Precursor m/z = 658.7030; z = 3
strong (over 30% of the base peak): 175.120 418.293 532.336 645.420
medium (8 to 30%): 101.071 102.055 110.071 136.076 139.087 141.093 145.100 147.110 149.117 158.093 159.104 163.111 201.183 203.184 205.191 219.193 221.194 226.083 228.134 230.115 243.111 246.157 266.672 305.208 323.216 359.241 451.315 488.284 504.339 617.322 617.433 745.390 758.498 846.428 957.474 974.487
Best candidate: [iTRAQ8plex]-INLLNQQTQEELAR
Reliability: almost certain
Molecular formula: C77[13C]7H144N25[15N]O28; Theoretical neutral mass: 1973.0849 Da; Error: +1.2 ppm; Bond coverage: 12 of 13; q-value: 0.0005; Precursor neutral mass: 1973.087 Da
Labelled peaks: y1 = 175.120, y2 = 246.157, y3 = 359.241, y4 = 488.284, y5 = 617.322, y6 = 745.390, y7 = 846.428, y8 = 974.487, b1 = 418.293, b2 = 532.336, b3 = 645.420, b4 = 758.498, y1-NH3 = 158.093, y8-NH3 = 957.474, a2 = 504.339, a3 = 617.433, int. NL = 228.134, int. QT = 230.115, Q immonium = 101.071, E immonium = 102.055

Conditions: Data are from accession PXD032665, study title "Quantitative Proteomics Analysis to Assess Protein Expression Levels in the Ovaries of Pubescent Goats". Sample origin: Capra hircus. Sample details: strain: Anhui white goat; material: ovary; itraq mix: prepubertal and pubertal ovaries. For digestion, trypsin was used. Acquisition instrument: Q Exactive HF.